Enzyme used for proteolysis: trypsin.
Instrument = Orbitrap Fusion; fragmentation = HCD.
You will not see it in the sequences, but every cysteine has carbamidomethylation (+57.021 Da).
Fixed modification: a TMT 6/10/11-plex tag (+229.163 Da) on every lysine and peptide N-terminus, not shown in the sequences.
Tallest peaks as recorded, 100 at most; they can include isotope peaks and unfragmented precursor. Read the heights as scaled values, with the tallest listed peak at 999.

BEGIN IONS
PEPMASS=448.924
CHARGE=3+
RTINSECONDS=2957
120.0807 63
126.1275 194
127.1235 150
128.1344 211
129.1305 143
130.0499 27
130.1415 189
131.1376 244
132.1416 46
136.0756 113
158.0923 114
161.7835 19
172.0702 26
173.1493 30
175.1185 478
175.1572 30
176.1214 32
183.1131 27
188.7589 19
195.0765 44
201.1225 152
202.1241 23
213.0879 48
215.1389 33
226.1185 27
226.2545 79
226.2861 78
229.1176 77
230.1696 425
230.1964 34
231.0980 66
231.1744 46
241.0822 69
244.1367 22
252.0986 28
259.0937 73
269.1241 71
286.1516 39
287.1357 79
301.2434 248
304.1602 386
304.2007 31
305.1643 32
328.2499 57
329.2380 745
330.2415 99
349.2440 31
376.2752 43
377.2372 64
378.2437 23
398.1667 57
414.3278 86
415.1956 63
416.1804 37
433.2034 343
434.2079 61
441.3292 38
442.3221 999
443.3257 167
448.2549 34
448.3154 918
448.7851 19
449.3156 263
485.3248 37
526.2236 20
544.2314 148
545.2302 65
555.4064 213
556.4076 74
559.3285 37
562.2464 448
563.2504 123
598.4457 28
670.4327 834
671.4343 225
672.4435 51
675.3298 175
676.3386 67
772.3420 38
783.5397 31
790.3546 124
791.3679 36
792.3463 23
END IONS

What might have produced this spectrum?
VILDLEEER
Confidence: confident

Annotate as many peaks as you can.
126.1275 -> reporter ion | 127.1235 -> reporter ion | 128.1344 -> reporter ion | 129.1305 -> reporter ion | 130.1415 -> reporter ion | 131.1376 -> reporter ion | 132.1416 -> reporter ion iso1 | 158.0923 -> y1-NH3 | 175.1185 -> y1 | 176.1214 -> y1 iso1 | 201.1225 -> internal LD-CO | 202.1241 -> internal LD-CO iso1 | 229.1176 -> internal LD | 230.1696 -> cleaved tag | 231.0980 -> internal EE-CO | 231.1744 -> cleaved tag iso1 | 241.0822 -> internal EE-H2O | 259.0937 -> internal EE | 286.1516 -> y2-H2O | 287.1357 -> y2-NH3 | 301.2434 -> a1 | 304.1602 -> y2 | 305.1643 -> y2 iso1 | 329.2380 -> b1 | 330.2415 -> b1 iso1 | 414.3278 -> a2 | 415.1956 -> y3-H2O | 416.1804 -> y3-NH3 | 433.2034 -> y3 | 434.2079 -> y3 iso1 | 442.3221 -> b2 | 443.3257 -> b2 iso1 | 544.2314 -> y4-H2O | 545.2302 -> y4-H2O iso1 | 555.4064 -> b3 | 556.4076 -> b3 iso1 | 562.2464 -> y4 | 563.2504 -> y4 iso1 | 670.4327 -> b4 | 671.4343 -> b4 iso1 | 672.4435 -> b4 iso2 | 675.3298 -> y5 | 676.3386 -> y5 iso1 | 772.3420 -> y6-H2O | 790.3546 -> y6